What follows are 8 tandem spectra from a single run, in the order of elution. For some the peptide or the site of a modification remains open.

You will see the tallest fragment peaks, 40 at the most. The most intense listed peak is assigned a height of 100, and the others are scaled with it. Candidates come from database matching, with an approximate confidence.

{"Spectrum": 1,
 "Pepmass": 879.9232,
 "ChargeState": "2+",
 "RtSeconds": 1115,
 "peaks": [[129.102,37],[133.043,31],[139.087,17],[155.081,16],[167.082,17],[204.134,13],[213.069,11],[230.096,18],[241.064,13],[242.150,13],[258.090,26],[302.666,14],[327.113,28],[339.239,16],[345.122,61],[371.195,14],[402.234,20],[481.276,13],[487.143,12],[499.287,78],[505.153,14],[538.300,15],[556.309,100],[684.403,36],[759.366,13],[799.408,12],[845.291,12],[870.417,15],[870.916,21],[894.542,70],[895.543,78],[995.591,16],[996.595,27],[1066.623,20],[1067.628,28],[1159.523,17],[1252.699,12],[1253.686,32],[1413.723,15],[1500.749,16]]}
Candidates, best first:
1) C(+57.02)PSC(+57.02)GEATPIKGPPTGK as its M+2 isotope - confident, 99%
Modified residues: carbamidomethylation on C1 and carbamidomethylation on C4
Explained intensity: 77%
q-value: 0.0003
Order not fixed by the main ion series: C1-P2, G5-E6, P9-I10, P14-T15, G16-K17
Labelled peaks:
y2	204.134
y4	402.234
y5	499.287
y6	556.309
y7	684.403
y9	894.542
y10	995.591
y11	1066.623
y13	1252.699
b2	258.090
b3	345.122
b4	505.153
y1-H2O	129.102
y5-H2O	481.276
y6-H2O	538.300
b3-H2O	327.113
b4-H2O	487.143
b8-H2O	845.291
a1	133.043
a2	230.096
int GP	155.081
int PIK	339.239
y9 M+1	895.543
y10 M+1	996.595
y11 M+1	1067.628

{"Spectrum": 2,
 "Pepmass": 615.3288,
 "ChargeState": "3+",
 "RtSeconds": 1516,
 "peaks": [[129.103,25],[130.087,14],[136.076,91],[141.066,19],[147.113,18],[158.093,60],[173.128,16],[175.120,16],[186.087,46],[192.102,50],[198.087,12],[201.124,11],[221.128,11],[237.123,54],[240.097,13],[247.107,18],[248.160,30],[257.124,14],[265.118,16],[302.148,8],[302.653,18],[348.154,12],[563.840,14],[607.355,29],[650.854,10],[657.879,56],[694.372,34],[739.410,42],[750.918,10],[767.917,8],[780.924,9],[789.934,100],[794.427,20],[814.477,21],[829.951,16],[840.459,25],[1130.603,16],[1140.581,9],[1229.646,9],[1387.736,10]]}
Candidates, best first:
1) YTTYTSGVRPVTVVGSR as its M+1 isotope - confident, 99%
Modified residues: none
Explained intensity: 59%
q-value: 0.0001
Order not fixed by the main ion series: G7-R9, P10-S16
Labelled peaks:
y1	175.120
y8	814.477
y11 2+	563.840
y12 2+	607.355
y13 2+	657.879
y14 2+	739.410
y15 2+	789.934
y16 2+	840.459
b2	265.118
y1-NH3	158.093
y3-NH3	302.148
y15-H2O 2+	780.924
b2-H2O	247.107
b3-H2O	348.154
a2	237.123
int VT-CO	173.128
int VT	201.124
imm. Y	136.076

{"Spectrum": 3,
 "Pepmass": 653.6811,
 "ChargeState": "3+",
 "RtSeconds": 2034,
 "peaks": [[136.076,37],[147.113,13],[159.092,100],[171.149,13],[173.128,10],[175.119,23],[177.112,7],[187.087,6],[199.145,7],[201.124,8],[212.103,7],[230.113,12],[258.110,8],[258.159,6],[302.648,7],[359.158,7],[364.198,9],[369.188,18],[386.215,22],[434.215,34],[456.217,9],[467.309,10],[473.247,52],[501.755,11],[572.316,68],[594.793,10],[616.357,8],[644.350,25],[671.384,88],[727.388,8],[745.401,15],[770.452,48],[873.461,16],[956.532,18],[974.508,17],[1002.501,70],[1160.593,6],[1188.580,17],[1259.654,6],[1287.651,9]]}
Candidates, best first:
1) RYNPLTQEWVVVSPNR as its M+1 isotope - confident, 99%
Modified residues: none
Explained intensity: 92%
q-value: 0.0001
Order not fixed by the main ion series: R1-N3, P4-L5, P14-N15
Labelled peaks:
y1	175.119
y3	386.215
y4	473.247
y5	572.316
y6	671.384
y7	770.452
y8	956.532
b3	434.215
b5	644.350
b6	745.401
b7	873.461
b8	1002.501
b8 2+	501.755
b9	1188.580
b9 2+	594.793
b10	1287.651
y3-NH3	369.188
y4-NH3	456.217
b6-H2O	727.388
b6-H2O 2+	364.198
a5	616.357
a8	974.508
a9	1160.593
a10	1259.654
int VV-CO	171.149
int VV	199.145
int NP	212.103
int TQ	230.113
int QE	258.110
int TQE	359.158
imm. Y	136.076
imm. W	159.092

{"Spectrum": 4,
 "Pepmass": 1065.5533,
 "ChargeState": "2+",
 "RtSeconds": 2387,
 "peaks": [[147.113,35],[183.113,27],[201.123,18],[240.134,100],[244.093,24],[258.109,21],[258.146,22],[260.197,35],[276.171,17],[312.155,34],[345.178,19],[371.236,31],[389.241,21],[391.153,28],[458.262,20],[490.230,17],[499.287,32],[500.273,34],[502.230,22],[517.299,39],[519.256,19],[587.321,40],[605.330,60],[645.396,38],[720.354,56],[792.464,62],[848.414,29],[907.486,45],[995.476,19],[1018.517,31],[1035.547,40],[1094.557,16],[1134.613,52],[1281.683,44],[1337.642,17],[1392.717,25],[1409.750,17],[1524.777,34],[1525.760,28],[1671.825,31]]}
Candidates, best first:
1) LSEKFDQFVQDFKQELK as its M+1 isotope - confident, 99%
Modified residues: none
Explained intensity: 92%
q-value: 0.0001
Order not fixed by the main ion series: L1-S2, E3-K4
Labelled peaks:
y1	147.113
y2	260.197
y3	389.241
y4	517.299
y5	645.396
y6	792.464
y7	907.486
y8	1035.547
y9	1134.613
y10	1281.683
y11	1409.750
y12	1524.777
y13	1671.825
b2	201.123
b4	458.262
b5	605.330
b6	720.354
b7	848.414
b8	995.476
b9	1094.557
b11	1337.642
y4-H2O	499.287
y4-NH3	500.273
y8-NH3	1018.517
y11-NH3	1392.717
b2-H2O	183.113
b3-H2O	312.155
b5-H2O	587.321
int EK-H2O	240.134
int DQ	244.093
int QE	258.109
int EK	258.146
int KF	276.171
int SEK	345.178
int DQFV	490.230
int KFDQ	519.256

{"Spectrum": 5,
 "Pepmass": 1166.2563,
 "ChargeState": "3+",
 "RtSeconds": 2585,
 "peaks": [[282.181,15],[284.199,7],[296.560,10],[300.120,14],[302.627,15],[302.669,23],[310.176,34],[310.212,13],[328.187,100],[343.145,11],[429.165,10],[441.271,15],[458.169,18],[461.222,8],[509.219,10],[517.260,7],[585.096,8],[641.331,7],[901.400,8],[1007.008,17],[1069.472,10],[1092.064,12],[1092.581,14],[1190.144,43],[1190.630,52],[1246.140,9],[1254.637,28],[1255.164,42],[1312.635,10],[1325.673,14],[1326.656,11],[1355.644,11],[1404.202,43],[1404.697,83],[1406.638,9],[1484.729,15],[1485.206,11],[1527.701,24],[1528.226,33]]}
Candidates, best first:
1) EVVISC(+57.02)PSDEPVGLSLMSLRPTLLSPAHSC(+57.02)SR as its M+2 isotope - fairly confident, 90%
Modified residues: carbamidomethylation on C6 and carbamidomethylation on C30
Explained intensity: 54%
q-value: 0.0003
Order not fixed by the main ion series: E1-V3, S5-C6, P7-D9, P11-V12, G13-L14, S15-R20, P21-L24, S25-H28, S29-R32
Labelled peaks:
y4	509.219
y8	901.400
y12	1325.673
y18 2+	1007.008
y20 2+	1092.064
y22 2+	1190.144
y23 2+	1254.637
y26 2+	1404.202
b3	328.187
b4	441.271
y23-NH3 2+	1246.140
b3-H2O	310.176
int PSD	300.120
int PSDE	429.165
y26 2+ M+1	1404.697

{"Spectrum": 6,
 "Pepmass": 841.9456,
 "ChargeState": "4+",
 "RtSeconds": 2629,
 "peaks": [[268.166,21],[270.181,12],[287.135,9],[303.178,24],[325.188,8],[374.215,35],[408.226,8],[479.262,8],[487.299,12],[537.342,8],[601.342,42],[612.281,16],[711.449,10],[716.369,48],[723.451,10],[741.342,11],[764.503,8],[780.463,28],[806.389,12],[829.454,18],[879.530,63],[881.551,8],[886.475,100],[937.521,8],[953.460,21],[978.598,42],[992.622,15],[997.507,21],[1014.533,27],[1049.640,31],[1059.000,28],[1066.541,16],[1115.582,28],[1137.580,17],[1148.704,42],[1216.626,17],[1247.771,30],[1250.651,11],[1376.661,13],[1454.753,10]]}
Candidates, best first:
1) GVLPGIKVDLGVVPLGGTADEC(+57.02)TTQGLDNLAQR as its M+1 isotope - confident, 99%
Modified residues: carbamidomethylation on C22
Explained intensity: 74%
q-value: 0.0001
Order not fixed by the main ion series: G1-L3, P4-I6, K7-V8, P14-E21, Q32-R33
Labelled peaks:
y2	303.178
y3	374.215
y4	487.299
y5	601.342
y6	716.369
y7	829.454
y8	886.475
y9	1014.533
y10	1115.582
y11	1216.626
y12	1376.661
y20 2+	1059.000
b3	270.181
b6	537.342
b8	764.503
b9	879.530
b10	992.622
b11	1049.640
b12	1148.704
b13	1247.771
y9-NH3	997.507
int LPG	268.166
int TQG	287.135
int PLGG	325.188

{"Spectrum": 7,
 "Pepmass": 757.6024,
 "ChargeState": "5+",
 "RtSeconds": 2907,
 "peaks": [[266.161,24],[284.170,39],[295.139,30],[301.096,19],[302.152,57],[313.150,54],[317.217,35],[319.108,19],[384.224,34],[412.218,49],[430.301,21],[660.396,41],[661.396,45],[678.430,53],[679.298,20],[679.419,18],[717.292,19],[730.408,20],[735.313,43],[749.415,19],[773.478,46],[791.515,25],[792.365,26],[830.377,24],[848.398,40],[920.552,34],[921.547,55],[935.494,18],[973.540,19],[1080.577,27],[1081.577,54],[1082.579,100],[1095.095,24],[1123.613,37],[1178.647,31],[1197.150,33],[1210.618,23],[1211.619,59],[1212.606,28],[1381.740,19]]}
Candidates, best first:
1) C(+57.02)GTVFTSIIPTNVFGPFDNFNLEKGHVLPALIHK as its M+1 isotope - tentative, 60%
Labelled peaks:
y2	284.170
y6	678.430
y7	791.515
y19 2+	1095.095
y19 3+	730.408
y20 2+	1123.613
y20 3+	749.415
y21 2+	1197.150
y25 3+	935.494
b3	319.108
y2-H2O	266.161
y6-NH3	661.396
b3-H2O	301.096
b7-H2O	735.313
b8-H2O	848.398
int PTN-H2O	295.139
int FGP	302.152
int PTN	313.150
int PTNV	412.218

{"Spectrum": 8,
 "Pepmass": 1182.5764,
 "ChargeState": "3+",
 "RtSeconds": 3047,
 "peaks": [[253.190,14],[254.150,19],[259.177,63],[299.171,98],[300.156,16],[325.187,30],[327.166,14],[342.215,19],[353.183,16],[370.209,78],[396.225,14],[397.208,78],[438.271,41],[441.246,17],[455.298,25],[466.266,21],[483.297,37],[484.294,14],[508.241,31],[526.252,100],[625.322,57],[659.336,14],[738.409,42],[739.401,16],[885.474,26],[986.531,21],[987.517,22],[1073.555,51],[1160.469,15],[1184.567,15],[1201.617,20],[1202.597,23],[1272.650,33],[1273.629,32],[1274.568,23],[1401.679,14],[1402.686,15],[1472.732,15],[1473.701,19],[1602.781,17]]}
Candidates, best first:
1) ALGQLADTEEQMAHFLSVEAEAQSTFLVEYSK as its M+3 isotope - fairly confident, 90%
Modified residues: none
Explained intensity: 66%
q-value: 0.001
Order not fixed by the main ion series: A1-Q4, A6-E19, Y30-K32
Labelled peaks:
y3	397.208
y4	526.252
y5	625.322
y6	738.409
y7	885.474
y8	986.531
y9	1073.555
y10	1201.617
y11	1272.650
y12	1401.679
y13	1472.732
b4	370.209
b5	483.297
y4-H2O	508.241
b4-NH3	353.183
b5-NH3	466.266
a4	342.215
a5	455.298
int LGQ	299.171
int LAD	300.156
y12 M+1	1402.686

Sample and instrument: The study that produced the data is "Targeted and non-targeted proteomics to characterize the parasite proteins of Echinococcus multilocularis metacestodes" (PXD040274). Material from Echinococcus multilocularis was analysed. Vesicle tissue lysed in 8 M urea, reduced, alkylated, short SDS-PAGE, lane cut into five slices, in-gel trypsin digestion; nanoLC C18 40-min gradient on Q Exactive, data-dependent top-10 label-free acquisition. Experimental condition: material: metacestode vesicle tissue; method: nanoLC C18, Q Exactive, data-dependent label-free. Proteolysis was carried out with trypsin. Fragment ions were generated by HCD.